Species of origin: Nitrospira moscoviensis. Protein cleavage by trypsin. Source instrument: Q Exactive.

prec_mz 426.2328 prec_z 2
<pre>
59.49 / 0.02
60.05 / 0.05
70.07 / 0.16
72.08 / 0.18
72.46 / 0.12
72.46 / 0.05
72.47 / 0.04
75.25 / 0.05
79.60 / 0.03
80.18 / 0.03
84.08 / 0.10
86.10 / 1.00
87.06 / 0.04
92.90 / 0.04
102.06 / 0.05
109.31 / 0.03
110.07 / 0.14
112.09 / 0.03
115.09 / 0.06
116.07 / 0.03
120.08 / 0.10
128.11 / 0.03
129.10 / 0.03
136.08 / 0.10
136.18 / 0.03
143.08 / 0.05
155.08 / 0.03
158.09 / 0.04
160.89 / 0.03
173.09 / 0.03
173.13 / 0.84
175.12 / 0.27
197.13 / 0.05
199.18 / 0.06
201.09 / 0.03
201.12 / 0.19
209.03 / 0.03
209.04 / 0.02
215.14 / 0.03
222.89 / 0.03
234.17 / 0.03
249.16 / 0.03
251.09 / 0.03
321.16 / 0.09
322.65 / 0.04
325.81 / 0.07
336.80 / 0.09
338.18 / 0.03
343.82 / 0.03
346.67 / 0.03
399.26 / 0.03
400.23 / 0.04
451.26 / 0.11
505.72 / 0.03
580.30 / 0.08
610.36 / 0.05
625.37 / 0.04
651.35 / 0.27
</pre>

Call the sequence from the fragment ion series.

Precursor at m/z 426.2328 and 2+, hence neutral mass 850.451 Da.

Start at 19.018 (water plus a proton) and follow the y series from the C-terminus:
y1 175.12: +156.10 = R
y2 338.18: +163.06 = Y
y3 451.26: +113.08 = L/I
y4 580.30: +129.04 = E
y5 651.35: +71.05 = A
MH+ minus the last y ion: 200.11 = possibly L/I + S, or T + V (order not shown)

Sequence with mass gaps: <gap 200.11>AELYR. L = Leu or Ile.

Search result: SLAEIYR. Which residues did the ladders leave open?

- SL: calculated 200.116, observed 200.11
Peptide mass: 850.455 Da (calculated).

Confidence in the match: 0.95
Ion assignments: 60.05 is a1 | 86.10 is L/I immonium | 102.06 is E immonium | 112.09 is R-NH3 immonium | 136.08 is Y immonium | 158.09 is y1-NH3 | 173.09 is internal AE-CO | 173.13 is a2 | 175.12 is y1 | 201.09 is internal AE | 201.12 is b2 | 321.16 is y2-NH3 | 338.18 is y2 | 451.26 is y3 | 580.30 is y4 | 651.35 is y5